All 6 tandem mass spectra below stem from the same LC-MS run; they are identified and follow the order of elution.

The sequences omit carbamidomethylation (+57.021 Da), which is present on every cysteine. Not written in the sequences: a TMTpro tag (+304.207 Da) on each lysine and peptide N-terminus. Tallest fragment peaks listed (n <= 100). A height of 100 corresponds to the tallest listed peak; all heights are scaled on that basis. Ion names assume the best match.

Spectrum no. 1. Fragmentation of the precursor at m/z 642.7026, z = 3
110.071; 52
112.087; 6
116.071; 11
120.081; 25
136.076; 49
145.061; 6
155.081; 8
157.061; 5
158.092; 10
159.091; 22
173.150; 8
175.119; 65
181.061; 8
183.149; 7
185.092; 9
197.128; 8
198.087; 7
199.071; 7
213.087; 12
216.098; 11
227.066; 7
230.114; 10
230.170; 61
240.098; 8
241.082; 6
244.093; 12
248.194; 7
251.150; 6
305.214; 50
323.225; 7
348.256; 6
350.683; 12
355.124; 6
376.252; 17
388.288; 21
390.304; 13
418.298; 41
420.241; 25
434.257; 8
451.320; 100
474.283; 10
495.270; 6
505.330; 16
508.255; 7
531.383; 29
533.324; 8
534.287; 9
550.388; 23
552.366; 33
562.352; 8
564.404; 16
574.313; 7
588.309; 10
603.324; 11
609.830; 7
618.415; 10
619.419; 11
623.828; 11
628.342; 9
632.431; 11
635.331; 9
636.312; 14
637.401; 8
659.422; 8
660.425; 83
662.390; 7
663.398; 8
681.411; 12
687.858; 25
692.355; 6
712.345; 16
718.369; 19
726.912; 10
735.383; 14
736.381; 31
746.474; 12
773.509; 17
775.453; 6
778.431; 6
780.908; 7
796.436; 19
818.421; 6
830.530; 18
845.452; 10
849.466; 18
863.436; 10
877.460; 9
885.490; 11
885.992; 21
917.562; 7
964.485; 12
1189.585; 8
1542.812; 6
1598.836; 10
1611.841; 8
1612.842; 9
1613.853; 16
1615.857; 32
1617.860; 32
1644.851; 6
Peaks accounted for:
112.09  imm(R-NH3)
158.09  y1-NH3
159.09  imm(W)
175.12  y1
305.21  whole tag
474.28  y3
603.32  y4
662.39  b6²⁺
726.91  b7²⁺
845.45  y6
1189.59  y9
Candidate: KNTELEEWLR (0.90)
Looks chimeric with: DNTTLLTQVQTTMR, 3+, precursor 642.68. Ions: y4 508.26, b2 534.29, b3 635.33, y5 636.31, y6 735.38, b4 736.38, b5 849.47, y7 863.44, y8 964.49

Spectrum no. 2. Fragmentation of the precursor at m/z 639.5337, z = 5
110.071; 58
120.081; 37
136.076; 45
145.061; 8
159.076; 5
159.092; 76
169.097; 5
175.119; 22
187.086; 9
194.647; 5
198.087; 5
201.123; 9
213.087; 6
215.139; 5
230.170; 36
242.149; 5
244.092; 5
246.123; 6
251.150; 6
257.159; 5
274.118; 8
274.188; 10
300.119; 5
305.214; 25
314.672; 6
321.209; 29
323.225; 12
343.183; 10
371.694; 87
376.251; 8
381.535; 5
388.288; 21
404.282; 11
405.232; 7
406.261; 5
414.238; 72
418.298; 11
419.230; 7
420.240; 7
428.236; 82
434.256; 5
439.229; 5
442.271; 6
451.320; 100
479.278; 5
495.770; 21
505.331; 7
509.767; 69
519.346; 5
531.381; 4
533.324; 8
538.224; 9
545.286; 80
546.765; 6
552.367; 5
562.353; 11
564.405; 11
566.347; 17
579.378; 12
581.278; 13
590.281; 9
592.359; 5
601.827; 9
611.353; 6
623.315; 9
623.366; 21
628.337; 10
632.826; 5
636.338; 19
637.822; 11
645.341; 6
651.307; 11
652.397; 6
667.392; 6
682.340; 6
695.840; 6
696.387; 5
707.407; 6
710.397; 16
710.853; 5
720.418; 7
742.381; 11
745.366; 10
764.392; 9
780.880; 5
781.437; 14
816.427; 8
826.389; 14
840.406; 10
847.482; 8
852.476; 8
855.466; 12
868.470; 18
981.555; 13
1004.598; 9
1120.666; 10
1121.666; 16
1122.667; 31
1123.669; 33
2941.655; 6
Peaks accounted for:
110.07  imm(H)
136.08  imm(Y)
145.06  int. SG
159.08  int. SA
159.09  imm(W)
201.12  int. IS
213.09  int. PD
246.12  int. SW-CO
251.15  int. HL
257.16  b2²⁺
274.12  int. SW
300.12  int. SPD
305.21  whole tag
314.67  b3²⁺
343.18  b4²⁺
371.69  b5²⁺
376.25  b1
419.23  b6-H2O²⁺
428.24  b6²⁺
439.23  int. STHL
451.32  y1
509.77  b7²⁺
538.22  int. PDSTH
545.29  b8²⁺
566.35  y2
601.83  b9²⁺
623.37  y3
628.34  b3
636.34  b10-H2O²⁺
645.34  b10²⁺
651.31  int. PDSTHL
710.40  y4
742.38  b5
781.44  y5
816.43  y13²⁺
855.47  b6
868.47  y6
981.56  y7
Candidate: AHDGGIYAISWSPDSTHLLSASGDK (0.99)

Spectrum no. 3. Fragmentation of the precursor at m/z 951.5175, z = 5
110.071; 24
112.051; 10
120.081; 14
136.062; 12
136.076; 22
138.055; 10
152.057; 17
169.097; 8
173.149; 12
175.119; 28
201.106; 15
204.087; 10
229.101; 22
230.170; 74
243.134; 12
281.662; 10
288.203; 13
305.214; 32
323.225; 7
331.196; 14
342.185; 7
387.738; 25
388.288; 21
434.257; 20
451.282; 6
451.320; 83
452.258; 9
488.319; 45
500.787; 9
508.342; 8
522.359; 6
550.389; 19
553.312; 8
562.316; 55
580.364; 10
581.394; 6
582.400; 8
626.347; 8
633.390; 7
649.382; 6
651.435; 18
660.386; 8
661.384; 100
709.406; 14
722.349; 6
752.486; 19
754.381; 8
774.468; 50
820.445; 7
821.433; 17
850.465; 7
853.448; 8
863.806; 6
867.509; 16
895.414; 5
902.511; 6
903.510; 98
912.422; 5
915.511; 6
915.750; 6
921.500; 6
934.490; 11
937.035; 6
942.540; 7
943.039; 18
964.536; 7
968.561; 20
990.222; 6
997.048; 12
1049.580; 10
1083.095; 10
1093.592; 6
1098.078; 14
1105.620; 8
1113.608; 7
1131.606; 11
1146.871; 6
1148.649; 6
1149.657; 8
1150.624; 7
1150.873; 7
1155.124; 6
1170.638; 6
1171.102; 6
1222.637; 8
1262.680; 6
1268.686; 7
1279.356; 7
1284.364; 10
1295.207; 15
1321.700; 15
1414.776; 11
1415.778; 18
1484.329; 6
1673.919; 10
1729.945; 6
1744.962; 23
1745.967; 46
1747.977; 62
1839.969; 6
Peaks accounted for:
110.07  imm(H)
136.08  imm(Y)
169.10  int. PA
201.11  int. PM-CO
229.10  int. PM
243.13  int. LE
305.21  whole tag
342.19  int. PML
434.26  b1
451.32  y1
550.39  y2
553.31  y7²⁺
562.32  b2
633.39  a3
649.38  int. TDK
651.44  y3
661.38  b3
752.49  y4
774.47  b4
863.81  y17³⁺
867.51  y5
903.51  b5
915.51  y10²⁺
968.56  y6
997.05  y11²⁺
1083.10  b14²⁺
1098.08  y13²⁺
1105.62  y7
1113.61  y21³⁺
1131.61  b7
1170.64  y23³⁺
1262.68  b25³⁺
1268.69  y8
1284.36  y26³⁺
1295.21  y17²⁺
Candidate: EQVLEPMLNGTDKTPALISDYKEYHTDTTVK (0.99)

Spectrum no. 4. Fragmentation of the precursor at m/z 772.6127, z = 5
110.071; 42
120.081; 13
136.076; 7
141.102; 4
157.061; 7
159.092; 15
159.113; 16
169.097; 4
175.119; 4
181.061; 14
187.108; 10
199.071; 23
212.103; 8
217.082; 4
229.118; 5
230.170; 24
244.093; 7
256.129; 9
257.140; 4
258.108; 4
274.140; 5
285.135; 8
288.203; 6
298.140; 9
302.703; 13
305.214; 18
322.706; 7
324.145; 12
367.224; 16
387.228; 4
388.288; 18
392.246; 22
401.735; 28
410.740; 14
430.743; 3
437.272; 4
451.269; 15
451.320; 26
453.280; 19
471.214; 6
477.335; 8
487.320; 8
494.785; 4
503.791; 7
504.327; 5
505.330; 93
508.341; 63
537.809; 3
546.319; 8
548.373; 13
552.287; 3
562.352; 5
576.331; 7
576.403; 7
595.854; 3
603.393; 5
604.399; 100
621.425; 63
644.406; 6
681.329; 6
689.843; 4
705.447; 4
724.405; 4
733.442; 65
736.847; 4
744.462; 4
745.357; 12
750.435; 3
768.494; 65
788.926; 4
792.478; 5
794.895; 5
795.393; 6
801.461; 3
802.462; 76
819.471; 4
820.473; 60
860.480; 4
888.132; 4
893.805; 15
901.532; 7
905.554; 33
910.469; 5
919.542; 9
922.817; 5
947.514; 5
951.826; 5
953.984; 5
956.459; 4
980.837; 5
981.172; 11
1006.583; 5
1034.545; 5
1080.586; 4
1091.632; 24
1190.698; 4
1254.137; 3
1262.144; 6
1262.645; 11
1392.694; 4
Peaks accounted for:
110.07  imm(H)
120.08  imm(F)
159.09  imm(W)
159.11  int. SV-CO
169.10  int. SV-H2O
187.11  int. SV
199.07  int. ES-H2O
212.10  int. PN
217.08  int. ES
229.12  int. VE
244.09  int. NE
256.13  int. SVS-H2O
257.14  int. HF-CO
258.11  int. EQ
274.14  int. SVS
285.14  int. HF
302.70  y3-NH3²⁺
305.21  whole tag
324.15  int. WH
392.25  b1
451.32  y1
453.28  y5²⁺
471.21  int. WHF
477.34  a2
487.32  b2-H2O
505.33  b2
508.34  y2
537.81  y6-NH3²⁺
546.32  y6²⁺
562.35  int. KE
576.40  a3
595.85  y7²⁺
604.40  b3
621.43  y3
644.41  int. PNK
705.45  a4
724.41  y9²⁺
733.44  b4
768.49  y4
788.93  y10²⁺
792.48  a5
802.46  b5-H2O
820.47  b5
860.48  int. PNKES
893.81  y17³⁺
901.53  b6-H2O
905.55  y5
910.47  y12²⁺
919.54  b6
922.82  y18³⁺
951.83  y19³⁺
953.98  y13²⁺
980.84  y20³⁺
981.17  y20³⁺ iso1
1006.58  b7
1091.63  y6
1190.70  y7
1262.14  b18-H2O²⁺
1262.65  b18-H2O²⁺ iso1
Candidate: SLVESVSSSPNKESNEEEQVWHFLGK (0.99)

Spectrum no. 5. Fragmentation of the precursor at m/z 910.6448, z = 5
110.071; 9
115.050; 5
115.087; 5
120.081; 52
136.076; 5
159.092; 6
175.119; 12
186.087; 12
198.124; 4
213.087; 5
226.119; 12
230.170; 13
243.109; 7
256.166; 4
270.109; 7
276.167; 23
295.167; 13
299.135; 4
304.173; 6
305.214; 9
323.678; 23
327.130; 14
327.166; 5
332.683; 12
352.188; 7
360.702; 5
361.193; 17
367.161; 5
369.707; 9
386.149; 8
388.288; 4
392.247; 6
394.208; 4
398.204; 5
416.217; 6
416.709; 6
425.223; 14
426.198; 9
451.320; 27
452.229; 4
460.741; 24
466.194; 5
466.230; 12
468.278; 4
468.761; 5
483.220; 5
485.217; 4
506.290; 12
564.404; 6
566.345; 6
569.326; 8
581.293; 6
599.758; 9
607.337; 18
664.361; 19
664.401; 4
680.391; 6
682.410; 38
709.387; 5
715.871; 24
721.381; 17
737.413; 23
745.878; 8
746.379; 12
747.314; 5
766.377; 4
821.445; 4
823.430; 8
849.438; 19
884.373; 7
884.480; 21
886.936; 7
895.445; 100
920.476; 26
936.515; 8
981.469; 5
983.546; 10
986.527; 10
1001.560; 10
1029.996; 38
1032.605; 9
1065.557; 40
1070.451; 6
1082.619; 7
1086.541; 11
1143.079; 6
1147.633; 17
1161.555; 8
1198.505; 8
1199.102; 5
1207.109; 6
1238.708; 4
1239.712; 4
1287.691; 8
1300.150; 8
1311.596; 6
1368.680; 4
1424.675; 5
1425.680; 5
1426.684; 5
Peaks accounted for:
110.07  imm(H)
120.08  imm(F)
159.09  imm(W)
175.12  y1
243.11  int. GGQ
270.11  int. PGD
276.17  y2
305.21  whole tag
367.16  int. PGDP
386.15  int. PQC
392.25  b1
485.22  int. PQCV
506.29  b2
607.34  b3
664.36  b4
715.87  y13²⁺
721.38  b5
747.31  int. PQCVFD
821.45  a6
849.44  b6
886.94  y16-NH3²⁺
895.45  y16²⁺
920.48  b7
981.47  y18²⁺
986.53  y9
1030.00  y19²⁺
1086.54  y20²⁺
1143.08  y21²⁺
1161.56  y30³⁺
1207.11  y22²⁺
1300.15  y23²⁺
1368.68  y24²⁺
Candidate: SNTGGQAFPQCVFDHWQILPGDPFDNSSRPSQVVAETR (0.99)
Looks chimeric with: GM[Oxidation]SLNLEPDNVGVVVFGNDK, 3+, precursor 910.15. Ions: y1 451.32, y2 566.35, y3 680.39, b4 709.39, y4 737.41, b5 823.43, y5 884.48, b6 936.52, y6 983.55, b7 1065.56, y7 1082.62, y9 1238.71

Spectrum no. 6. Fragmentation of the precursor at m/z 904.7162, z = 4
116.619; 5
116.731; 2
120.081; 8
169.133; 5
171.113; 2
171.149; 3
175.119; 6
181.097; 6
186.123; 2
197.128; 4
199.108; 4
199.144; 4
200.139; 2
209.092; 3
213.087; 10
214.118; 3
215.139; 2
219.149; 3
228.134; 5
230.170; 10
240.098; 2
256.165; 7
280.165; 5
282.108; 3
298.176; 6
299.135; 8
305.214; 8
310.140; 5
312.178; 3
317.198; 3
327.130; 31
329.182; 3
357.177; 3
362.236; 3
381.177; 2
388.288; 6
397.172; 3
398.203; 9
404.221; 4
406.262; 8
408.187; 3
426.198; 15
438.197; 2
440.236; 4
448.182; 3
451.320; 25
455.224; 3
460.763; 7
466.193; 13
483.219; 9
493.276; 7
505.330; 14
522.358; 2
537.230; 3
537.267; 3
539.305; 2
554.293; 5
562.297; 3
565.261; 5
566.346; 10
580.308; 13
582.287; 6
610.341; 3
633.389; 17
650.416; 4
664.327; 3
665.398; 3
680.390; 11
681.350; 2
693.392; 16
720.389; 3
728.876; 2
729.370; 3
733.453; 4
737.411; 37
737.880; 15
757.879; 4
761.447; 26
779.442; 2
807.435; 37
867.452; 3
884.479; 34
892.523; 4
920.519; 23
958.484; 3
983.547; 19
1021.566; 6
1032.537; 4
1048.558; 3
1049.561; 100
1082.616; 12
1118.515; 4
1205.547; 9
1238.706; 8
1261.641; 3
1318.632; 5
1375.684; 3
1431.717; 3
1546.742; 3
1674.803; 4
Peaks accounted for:
120.08  imm(F)
175.12  y1
305.21  whole tag
312.18  y2
406.26  b1
440.24  y3
505.33  b2
539.31  y4
610.34  y5
633.39  b3
733.45  a4
761.45  b4
958.48  y8
1118.52  y9
1205.55  y10
1318.63  y11
1431.72  y12
1546.74  y13
1674.80  y14
Candidate: TVQQPTESEPVTINIQDLLSCSNFAVQHR (0.99)
Looks chimeric with: GMSLNLEPDNVGVVVFGNDK, 3+, precursor 904.82. Ions: y1 451.32, b2 493.28, y2 566.35, b3 580.31, y3 680.39, b4 693.39, y4 737.41, b5 807.44, y5 884.48, b6 920.52, y6 983.55, b7 1049.56, y7 1082.62, y9 1238.71, b9 1261.64, b10 1375.68

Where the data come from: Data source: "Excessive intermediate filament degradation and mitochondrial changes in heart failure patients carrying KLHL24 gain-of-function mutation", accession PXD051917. Species sampled: Homo sapiens. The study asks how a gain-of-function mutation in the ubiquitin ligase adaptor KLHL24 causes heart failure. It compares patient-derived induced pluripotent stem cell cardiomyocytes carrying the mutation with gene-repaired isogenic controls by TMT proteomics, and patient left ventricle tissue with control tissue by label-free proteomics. Digestion: trypsin. Fragmentation: HCD; instrument: Orbitrap Exploris 480.